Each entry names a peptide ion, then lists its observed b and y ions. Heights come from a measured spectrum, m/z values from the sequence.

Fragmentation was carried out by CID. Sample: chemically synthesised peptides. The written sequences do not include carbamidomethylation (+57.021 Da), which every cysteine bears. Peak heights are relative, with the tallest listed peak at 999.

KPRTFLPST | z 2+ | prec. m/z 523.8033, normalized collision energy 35
pk 207.0975 164 (y2) | pk 226.1550 63 (b2) | pk 242.1555 38 (b4 2+) | pk 304.1503 126 (y3) | pk 382.2561 13 (b3)
pk 411.2294 38 (y7 2+) | pk 420.7581 89 (b7 2+) | pk 459.7558 38 (y8 2+) | pk 464.2742 999 (b8 2+) | pk 483.3038 38 (b4)
pk 821.4516 51 (y7) | pk 840.5090 215 (b7) | pk 918.5043 38 (y8) | pk 927.5411 190 (b8)

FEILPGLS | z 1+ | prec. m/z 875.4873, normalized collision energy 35
pk 277.1183 30 (b2) | pk 373.2082 999 (y4) | pk 390.2024 60 (b3) | pk 486.2922 130 (y5) | pk 503.2864 80 (b4)
pk 599.3763 30 (y6) | pk 600.3392 30 (b5) | pk 657.3607 100 (b6) | pk 770.4447 979 (b7)

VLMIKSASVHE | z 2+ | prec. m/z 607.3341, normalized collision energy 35
pk 213.1598 200 (b2) | pk 271.6321 30 (y5 2+) | pk 285.1194 270 (y2) | pk 336.7093 10 (b6 2+) | pk 344.2002 330 (b3)
pk 372.2278 10 (b7 2+) | pk 379.1956 60 (y7 2+) | pk 384.1878 30 (y3) | pk 415.7439 60 (b8 2+) | pk 435.7376 50 (y8 2+)
pk 457.2843 150 (b4) | pk 465.2781 10 (b9 2+) | pk 471.2198 140 (y4) | pk 501.2579 999 (y9 2+) | pk 533.8075 549 (b10 2+)
pk 542.2569 130 (y5) | pk 557.7999 320 (y10 2+) | pk 585.3793 70 (b5) | pk 629.2889 569 (y6) | pk 672.4113 130 (b6)
pk 743.4484 150 (b7) | pk 757.3839 679 (y7) | pk 830.4804 60 (b8) | pk 870.4680 430 (y8) | pk 929.5488 440 (b9)
pk 1001.5084 430 (y9) | pk 1066.6078 10 (b10)